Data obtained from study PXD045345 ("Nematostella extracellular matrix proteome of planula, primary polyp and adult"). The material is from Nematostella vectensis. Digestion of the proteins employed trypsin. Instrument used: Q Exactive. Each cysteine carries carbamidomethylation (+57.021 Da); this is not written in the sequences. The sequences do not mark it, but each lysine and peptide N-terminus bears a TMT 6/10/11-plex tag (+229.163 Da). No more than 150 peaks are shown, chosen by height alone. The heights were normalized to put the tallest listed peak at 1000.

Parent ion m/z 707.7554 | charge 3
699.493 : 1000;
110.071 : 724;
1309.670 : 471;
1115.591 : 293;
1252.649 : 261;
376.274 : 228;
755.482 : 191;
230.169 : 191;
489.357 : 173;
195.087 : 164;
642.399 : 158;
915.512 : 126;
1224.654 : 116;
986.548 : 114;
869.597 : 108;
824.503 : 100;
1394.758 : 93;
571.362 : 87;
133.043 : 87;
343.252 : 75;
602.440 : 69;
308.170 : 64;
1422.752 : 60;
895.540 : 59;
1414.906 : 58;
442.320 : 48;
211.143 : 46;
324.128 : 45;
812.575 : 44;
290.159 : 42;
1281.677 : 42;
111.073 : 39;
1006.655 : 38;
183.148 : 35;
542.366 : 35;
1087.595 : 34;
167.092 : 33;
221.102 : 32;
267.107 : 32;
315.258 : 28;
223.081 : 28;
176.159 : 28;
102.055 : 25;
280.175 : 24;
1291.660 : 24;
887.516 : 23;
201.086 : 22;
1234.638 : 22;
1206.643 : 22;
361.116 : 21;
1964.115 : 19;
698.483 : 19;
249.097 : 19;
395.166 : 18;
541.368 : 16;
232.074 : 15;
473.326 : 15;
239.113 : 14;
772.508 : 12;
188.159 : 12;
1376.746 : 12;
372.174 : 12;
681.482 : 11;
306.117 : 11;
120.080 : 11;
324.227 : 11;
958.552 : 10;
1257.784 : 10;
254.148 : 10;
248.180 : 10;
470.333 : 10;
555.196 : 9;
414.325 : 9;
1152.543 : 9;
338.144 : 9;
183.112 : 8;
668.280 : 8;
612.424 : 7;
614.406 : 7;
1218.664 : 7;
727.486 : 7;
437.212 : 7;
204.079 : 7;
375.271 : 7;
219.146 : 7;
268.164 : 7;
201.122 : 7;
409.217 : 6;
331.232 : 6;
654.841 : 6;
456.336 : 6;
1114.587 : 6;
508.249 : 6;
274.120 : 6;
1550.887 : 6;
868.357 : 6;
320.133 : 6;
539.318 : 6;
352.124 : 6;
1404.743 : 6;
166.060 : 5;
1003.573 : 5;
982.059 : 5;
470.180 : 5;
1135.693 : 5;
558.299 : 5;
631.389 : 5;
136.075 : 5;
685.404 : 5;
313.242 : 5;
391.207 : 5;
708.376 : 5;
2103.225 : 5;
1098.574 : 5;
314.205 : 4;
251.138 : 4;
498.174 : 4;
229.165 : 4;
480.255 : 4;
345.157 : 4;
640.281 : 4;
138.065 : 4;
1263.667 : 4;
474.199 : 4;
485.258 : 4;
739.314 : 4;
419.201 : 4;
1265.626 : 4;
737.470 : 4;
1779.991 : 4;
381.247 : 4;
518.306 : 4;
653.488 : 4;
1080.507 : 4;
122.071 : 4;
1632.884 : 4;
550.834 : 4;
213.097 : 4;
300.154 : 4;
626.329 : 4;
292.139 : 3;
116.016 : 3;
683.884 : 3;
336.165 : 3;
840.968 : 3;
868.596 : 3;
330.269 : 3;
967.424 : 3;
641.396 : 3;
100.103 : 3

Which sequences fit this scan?
  LVEALCAEHGIPLLK 0.99

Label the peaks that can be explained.
699.493  y4
110.071  imm H
1309.670  b10
1115.591  b8
1252.649  b9
376.274  y1
755.482  b5
230.169  cleaved tag
489.357  y2
195.087  HG internal
642.399  b4
915.512  b6
1224.654  a9
986.548  b7
869.597  y6
1394.758  a11
571.362  b3
133.043  imm C(cam)
343.252  b1
602.440  y3
308.170  HGI internal
1422.752  b11
442.320  b2
211.143  IP internal
324.128  EHG internal
812.575  y5
1281.677  a10
111.073  imm H iso1
1006.655  y7
183.148  IP-CO internal
1087.595  a8
167.092  HG-CO internal
267.107  EH internal
315.258  a1
102.055  imm E
1291.660  b10-H2O
887.516  a6
201.086  EA internal
1234.638  b9-H2O
361.116  CAE internal
249.097  EH-H2O internal
395.166  AEHG internal
232.074  CA internal
239.113  EH-CO internal
681.482  y4-H2O
306.117  EHG-H2O internal
324.227  IPL internal
958.552  a7
414.325  a2
338.144  AEH internal
614.406  a4
727.486  a5
437.212  EHGI internal
204.079  CA-CO internal
268.164  GIP internal
274.120  LC internal
1550.887  y12
320.133  AEH-H2O internal
1404.743  b11-H2O
1135.693  y8
498.174  CAEH internal
345.157  ALC internal
474.199  EALC internal
737.470  b5-H2O
381.247  GIPL internal
1632.884  b13
300.154  VEA internal
683.884  y10(2+)

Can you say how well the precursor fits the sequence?
theoretical_mz=707.7551; error=+0.5 ppm.

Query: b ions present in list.
b1, b2, b3, b4, b5, b6, b7, b8, b9, b10, b11 and b13.

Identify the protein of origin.
40S ribosomal protein S12 (NEMVEDRAFT_v1g171532, A7SK96), residues 71 to 85.